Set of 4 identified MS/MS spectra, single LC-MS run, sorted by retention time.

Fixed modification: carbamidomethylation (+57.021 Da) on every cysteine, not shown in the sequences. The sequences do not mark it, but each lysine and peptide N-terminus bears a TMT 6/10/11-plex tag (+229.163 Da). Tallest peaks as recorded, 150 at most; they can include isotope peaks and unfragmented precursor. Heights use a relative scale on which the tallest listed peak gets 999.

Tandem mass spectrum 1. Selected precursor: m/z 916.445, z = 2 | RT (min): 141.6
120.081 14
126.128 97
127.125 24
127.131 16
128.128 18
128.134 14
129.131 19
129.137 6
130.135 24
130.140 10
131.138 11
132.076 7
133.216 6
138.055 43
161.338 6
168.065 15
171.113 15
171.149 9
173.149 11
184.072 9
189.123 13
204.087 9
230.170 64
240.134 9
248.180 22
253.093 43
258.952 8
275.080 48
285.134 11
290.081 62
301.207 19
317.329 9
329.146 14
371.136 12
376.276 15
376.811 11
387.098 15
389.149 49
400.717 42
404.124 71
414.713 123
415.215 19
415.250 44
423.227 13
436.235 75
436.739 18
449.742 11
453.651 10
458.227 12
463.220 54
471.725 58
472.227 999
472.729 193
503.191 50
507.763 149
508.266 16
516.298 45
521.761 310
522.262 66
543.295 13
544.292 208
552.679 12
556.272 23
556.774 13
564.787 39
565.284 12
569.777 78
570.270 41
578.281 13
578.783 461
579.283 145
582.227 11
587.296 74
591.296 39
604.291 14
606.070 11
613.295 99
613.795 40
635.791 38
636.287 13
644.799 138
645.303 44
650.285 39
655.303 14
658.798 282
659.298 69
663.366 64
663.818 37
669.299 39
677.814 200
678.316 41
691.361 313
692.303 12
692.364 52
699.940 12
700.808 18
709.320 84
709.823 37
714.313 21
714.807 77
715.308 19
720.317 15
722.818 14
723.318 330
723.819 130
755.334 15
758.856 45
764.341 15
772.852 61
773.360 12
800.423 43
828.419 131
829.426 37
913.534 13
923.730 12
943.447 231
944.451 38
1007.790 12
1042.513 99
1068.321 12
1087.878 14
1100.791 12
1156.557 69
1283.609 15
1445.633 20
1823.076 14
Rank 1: ANEFHDVNCEVVAV (99%)
Mods: only the fixed ones; Matched intensity: 61%; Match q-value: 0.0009; Protein match: Thioredoxin-dependent peroxide reductase, mitochondrial (PRDX3, P30048); Cleavage: one end was not made by the enzyme
Matched peaks: y2 189.123; y5 516.298; y11^2 644.799; y12^2 709.320; b1 301.207; b2 415.250; b3 544.292; b4 691.361; b5 828.419; b6 943.447; b7 1042.513; b7^2 521.761; b8 1156.557; b8^2 578.783; b9^2 658.798; b10 1445.633; b10^2 723.318; b11^2 772.852; y2-H2O 171.113; y11-H2O^2 635.791; y12-NH3^2 700.808; b8-H2O^2 569.777; b8-NH3^2 570.270; b9-NH3^2 650.285; b10-H2O^2 714.313; b10-NH3^2 714.807; b11-NH3^2 764.341; a4 663.366; a5 800.423; internal HD 253.093; internal NC 275.080; internal FH 285.134; internal CE 290.081; internal DVN 329.146; internal CEV-H2O 371.136; internal CEV 389.149; internal NCE 404.124; internal VNCE 503.191; Imm-F 120.081; whole tag 230.170; reporter ion 126.128; reporter ion 127.125; reporter ion 127.131; reporter ion 128.128; reporter ion 128.134; reporter ion 129.131; reporter ion 129.137; reporter ion 130.135; reporter ion 130.140; reporter ion 131.138; b7^2 iso1 522.262; b8^2 iso1 579.283; y11-H2O^2 iso1 636.287; y11^2 iso1 645.303; b9^2 iso1 659.298; b4 iso1 692.364; y12^2 iso1 709.823; b10-NH3^2 iso1 715.308; b10^2 iso1 723.819; b11^2 iso1 773.360; b5 iso1 829.426; b6 iso1 944.451

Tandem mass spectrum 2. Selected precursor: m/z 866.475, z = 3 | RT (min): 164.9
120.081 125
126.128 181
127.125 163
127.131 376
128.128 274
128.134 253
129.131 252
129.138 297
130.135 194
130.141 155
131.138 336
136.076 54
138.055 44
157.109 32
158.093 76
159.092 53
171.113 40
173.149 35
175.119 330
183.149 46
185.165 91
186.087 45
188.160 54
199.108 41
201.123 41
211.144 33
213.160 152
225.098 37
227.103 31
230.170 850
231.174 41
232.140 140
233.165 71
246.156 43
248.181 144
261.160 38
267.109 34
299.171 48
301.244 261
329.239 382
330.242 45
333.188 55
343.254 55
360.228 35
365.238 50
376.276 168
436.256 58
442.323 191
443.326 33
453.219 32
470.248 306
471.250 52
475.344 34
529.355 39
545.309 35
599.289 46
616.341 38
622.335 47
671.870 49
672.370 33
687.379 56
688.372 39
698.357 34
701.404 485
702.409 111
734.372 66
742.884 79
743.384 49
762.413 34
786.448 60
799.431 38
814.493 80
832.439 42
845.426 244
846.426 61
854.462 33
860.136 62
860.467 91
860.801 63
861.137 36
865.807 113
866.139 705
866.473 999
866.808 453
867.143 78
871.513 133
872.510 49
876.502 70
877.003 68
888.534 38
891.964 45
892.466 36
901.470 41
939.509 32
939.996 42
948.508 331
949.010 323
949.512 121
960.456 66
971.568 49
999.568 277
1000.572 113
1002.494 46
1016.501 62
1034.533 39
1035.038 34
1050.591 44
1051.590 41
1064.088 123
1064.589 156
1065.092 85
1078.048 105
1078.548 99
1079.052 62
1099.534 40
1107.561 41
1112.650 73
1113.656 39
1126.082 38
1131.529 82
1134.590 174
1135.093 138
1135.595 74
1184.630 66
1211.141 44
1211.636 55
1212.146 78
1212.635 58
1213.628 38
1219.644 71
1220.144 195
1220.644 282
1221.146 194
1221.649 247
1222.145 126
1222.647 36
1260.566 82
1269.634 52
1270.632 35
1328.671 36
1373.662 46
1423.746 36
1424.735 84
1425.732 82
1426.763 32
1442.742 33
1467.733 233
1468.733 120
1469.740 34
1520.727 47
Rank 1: VLSGDLGQLPTGIRDFVEHSAR selected as M+1 (99%)
Mods: only the fixed ones; Matched intensity: 75%; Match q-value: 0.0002; Protein match: Phosphoenolpyruvate carboxykinase [GTP], mitochondrial (PCK2, Q16822)
Matched peaks: y1 175.119; y2 246.156; y3 333.188; y4 470.248; y5 599.289; y6 698.357; y7 845.426; y8 960.456; y13^2 742.884; y14^2 799.431; y16^2 891.964; y17^2 948.508; y19^2 1034.533; y20^2 1078.048; y21^2 1134.590; b1 329.239; b2 442.323; b3 529.355; b5 701.404; b6 814.493; b7 871.513; b8 999.568; b9 1112.650; b15^2 876.502; b18^2 1064.088; y1-H2O 157.109; y1-NH3 158.093; y4-NH3 453.219; y9-NH3 1099.534; y11-NH3 1269.634; y13-NH3 1467.733; y13-NH3^2 734.372; y17-H2O^2 939.509; y17-NH3^2 939.996; y21-NH3^2 1126.082; a1 301.244; a8 971.568; prec-H2O^3 860.136; prec^3 866.139; internal LG 171.113; internal LP-CO 183.149; internal GQ 186.087; internal PT 199.108; internal LS 201.123; internal LP 211.144; internal HS 225.098; internal EH 267.109; internal LGQ 299.171; Imm-F 120.081; whole tag 230.170; reporter ion 126.128; reporter ion 127.125; reporter ion 127.131; reporter ion 128.128; reporter ion 128.134; reporter ion 129.131; reporter ion 129.138; reporter ion 130.135; reporter ion 130.141; reporter ion 131.138; whole tag iso1 231.174; b1 iso1 330.242; b2 iso1 443.326; y4 iso1 471.250; b5 iso1 702.409; y13^2 iso1 743.384; y7 iso1 846.426; prec-H2O^3 iso1 860.467; prec-H2O^3 iso2 860.801; prec-H2O^3 iso3 861.137; prec^3 iso1 866.473; prec^3 iso2 866.808; prec^3 iso3 867.143; b7 iso1 872.510; b15^2 iso1 877.003; y16^2 iso1 892.466; y17^2 iso1 949.010; y17^2 iso2 949.512; b8 iso1 1000.572; y19^2 iso1 1035.038; b18^2 iso1 1064.589; b18^2 iso2 1065.092; y20^2 iso1 1078.548; y20^2 iso2 1079.052; b9 iso1 1113.656; y21^2 iso1 1135.093; y21^2 iso2 1135.595; y11-NH3 iso1 1270.632; y13-NH3 iso1 1468.733; y13-NH3 iso2 1469.740

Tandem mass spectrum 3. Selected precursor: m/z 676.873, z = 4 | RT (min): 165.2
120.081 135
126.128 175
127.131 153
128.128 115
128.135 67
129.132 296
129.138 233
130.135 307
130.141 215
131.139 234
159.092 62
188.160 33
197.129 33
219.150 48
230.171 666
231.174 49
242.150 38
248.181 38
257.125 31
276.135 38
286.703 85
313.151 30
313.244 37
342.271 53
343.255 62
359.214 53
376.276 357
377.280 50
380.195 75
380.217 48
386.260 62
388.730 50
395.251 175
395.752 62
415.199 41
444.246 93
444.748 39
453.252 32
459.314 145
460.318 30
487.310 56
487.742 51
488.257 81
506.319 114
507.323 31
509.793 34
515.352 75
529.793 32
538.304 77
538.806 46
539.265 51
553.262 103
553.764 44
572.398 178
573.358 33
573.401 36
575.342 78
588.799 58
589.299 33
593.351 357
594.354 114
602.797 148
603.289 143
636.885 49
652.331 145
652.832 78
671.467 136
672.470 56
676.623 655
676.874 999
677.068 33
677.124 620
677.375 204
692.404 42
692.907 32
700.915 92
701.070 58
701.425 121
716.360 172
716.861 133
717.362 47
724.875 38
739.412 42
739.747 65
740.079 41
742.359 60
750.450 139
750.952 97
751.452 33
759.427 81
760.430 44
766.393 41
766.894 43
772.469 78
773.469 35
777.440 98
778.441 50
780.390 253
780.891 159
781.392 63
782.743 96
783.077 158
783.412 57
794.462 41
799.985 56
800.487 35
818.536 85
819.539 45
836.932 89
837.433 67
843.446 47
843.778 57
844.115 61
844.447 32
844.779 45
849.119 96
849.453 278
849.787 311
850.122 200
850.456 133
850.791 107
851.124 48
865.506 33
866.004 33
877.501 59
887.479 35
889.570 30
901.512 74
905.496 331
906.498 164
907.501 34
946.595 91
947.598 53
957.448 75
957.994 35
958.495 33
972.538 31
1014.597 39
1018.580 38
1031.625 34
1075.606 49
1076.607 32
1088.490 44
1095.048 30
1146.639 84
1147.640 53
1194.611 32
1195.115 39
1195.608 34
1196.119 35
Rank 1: EEDRSQMVVQQLLEAWRK selected as M+1 (99%)
Mods: only the fixed ones; Matched intensity: 59%; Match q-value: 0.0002; Protein match: ATP-binding cassette sub-family C member 3 (ABCC3, O15438)
Matched peaks: y1 376.276; y4^2 395.251; y6 1031.625; y8^2 636.885; y9^2 700.915; y10^2 750.450; y11^2 799.985; y12^2 865.506; y15^3 701.070; y16^3 739.412; b1 359.214; b2 488.257; b3 603.289; b4^2 380.195; b6^2 487.742; b7^2 553.262; b8^2 602.797; b9^2 652.331; b10^2 716.360; b11^2 780.390; b12^2 836.932; b14^2 957.994; y2-NH3 515.352; y3-NH3 701.425; y4-NH3 772.469; y5-NH3 901.512; y6-NH3 1014.597; y9-NH3^2 692.404; b4-NH3 742.359; b5-NH3^2 415.199; b6-NH3 957.448; b7-NH3 1088.490; prec^4 676.623; Imm-W 159.092; whole tag 230.171; reporter ion 126.128; reporter ion 127.131; reporter ion 128.128; reporter ion 128.135; reporter ion 129.132; reporter ion 129.138; reporter ion 130.135; reporter ion 130.141; reporter ion 131.139; whole tag iso1 231.174; y1 iso1 377.280; y4^2 iso1 395.752; b7^2 iso1 553.764; b9^2 iso1 652.832; prec^4 iso1 676.874; prec^4 iso2 677.124; prec^4 iso3 677.375; y9-NH3^2 iso1 692.907; b10^2 iso1 716.861; b10^2 iso2 717.362; y16^3 iso1 739.747; y16^3 iso2 740.079; y10^2 iso1 750.952; y10^2 iso2 751.452; y4-NH3 iso1 773.469; b11^2 iso1 780.891; b11^2 iso2 781.392; y11^2 iso1 800.487; b12^2 iso1 837.433; y12^2 iso1 866.004; b14^2 iso1 958.495

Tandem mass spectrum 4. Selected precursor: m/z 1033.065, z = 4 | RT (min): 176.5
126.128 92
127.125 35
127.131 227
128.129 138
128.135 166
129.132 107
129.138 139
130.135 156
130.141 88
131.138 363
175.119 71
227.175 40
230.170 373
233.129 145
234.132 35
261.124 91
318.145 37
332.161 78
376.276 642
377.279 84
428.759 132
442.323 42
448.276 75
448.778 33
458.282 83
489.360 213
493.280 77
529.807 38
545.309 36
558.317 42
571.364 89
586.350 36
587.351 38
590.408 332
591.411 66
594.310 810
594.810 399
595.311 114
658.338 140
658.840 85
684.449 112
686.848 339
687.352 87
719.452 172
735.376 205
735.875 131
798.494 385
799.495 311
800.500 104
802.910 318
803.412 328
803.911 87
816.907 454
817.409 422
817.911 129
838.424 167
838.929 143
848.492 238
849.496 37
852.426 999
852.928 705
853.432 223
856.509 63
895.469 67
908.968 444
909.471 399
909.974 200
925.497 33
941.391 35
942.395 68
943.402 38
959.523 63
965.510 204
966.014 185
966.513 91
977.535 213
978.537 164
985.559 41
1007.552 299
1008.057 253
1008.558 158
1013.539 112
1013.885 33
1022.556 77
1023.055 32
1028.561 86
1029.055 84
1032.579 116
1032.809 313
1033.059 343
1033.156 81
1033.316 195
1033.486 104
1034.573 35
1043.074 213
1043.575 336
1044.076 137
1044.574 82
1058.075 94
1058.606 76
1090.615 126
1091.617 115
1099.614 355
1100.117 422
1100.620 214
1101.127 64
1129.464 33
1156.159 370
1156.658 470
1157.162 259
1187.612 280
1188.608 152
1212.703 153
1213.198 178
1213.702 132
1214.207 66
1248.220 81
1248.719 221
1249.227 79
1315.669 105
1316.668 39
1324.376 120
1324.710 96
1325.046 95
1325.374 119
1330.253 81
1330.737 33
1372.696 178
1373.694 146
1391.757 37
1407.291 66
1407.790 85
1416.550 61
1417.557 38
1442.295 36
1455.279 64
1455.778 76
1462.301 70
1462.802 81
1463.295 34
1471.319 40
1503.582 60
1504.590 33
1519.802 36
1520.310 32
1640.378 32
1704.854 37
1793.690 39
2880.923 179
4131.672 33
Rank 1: IDRIEESDQGPYAIILAPTRELAQQIEEETIK selected as M+2 (99%)
Mods: only the fixed ones; Matched intensity: 76%; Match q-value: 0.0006; Protein match: Probable ATP-dependent RNA helicase DDX23 (DDX23, Q9BUQ8)
Matched peaks: y1 376.276; y2 489.360; y3 590.408; y4 719.452; y5 848.492; y6 977.535; y7 1090.615; y15^2 1007.552; y16^2 1043.074; y17^2 1099.614; y18^2 1156.159; y19^2 1212.703; y20^2 1248.220; b2 458.282; b5 856.509; b5^2 428.759; b6 985.559; b6^2 493.280; b8 1187.612; b8^2 594.310; b9 1315.669; b9^2 658.338; b10 1372.696; b10^2 686.848; b11^2 735.376; b12^2 816.907; b13^2 852.426; b14^2 908.968; b15^2 965.510; b24^2 1455.279; b27^2 1640.378; y6-H2O 959.523; y24-NH3^2 1462.301; b16-NH3^2 1013.539; internal II 227.175; internal PY-CO 233.129; internal PY 261.124; internal GPY 318.145; internal PYA 332.161; whole tag 230.170; reporter ion 126.128; reporter ion 127.125; reporter ion 127.131; reporter ion 128.129; reporter ion 128.135; reporter ion 129.132; reporter ion 129.138; reporter ion 130.135; reporter ion 130.141; reporter ion 131.138; internal PY-CO iso1 234.132; y1 iso1 377.279; y3 iso1 591.411; b8^2 iso1 594.810; b8^2 iso2 595.311; b9^2 iso1 658.840; b10^2 iso1 687.352; b11^2 iso1 735.875; b12^2 iso1 817.409; b12^2 iso2 817.911; y5 iso1 849.496; b13^2 iso1 852.928; b13^2 iso2 853.432; b14^2 iso1 909.471; b14^2 iso2 909.974; b15^2 iso1 966.014; b15^2 iso2 966.513; y6 iso1 978.537; y15^2 iso1 1008.057; y15^2 iso2 1008.558; y16^2 iso1 1043.575; y16^2 iso2 1044.076; y16^2 iso3 1044.574; y7 iso1 1091.617; y17^2 iso1 1100.117; y17^2 iso2 1100.620; y17^2 iso3 1101.127; y18^2 iso1 1156.658; y18^2 iso2 1157.162; b8 iso1 1188.608; y19^2 iso1 1213.198; y19^2 iso2 1213.702; y19^2 iso3 1214.207; y20^2 iso1 1248.719; y20^2 iso2 1249.227; b9 iso1 1316.668; b10 iso1 1373.694; b24^2 iso1 1455.778; y24-NH3^2 iso1 1462.802; y24-NH3^2 iso2 1463.295

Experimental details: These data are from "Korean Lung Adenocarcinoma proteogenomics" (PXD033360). The sample analysed here came from Homo sapiens. Conditions of this sample: material: lung tissue; clinical group: never-smoker lung adenocarcinoma without EGFR or ALK alteration; extract: tryptic peptides, high-pH reversed-phase fraction, global proteome; fraction: 10. The peptides come from proteins digested with trypsin. Fragment spectra were generated by HCD and measured on Q Exactive.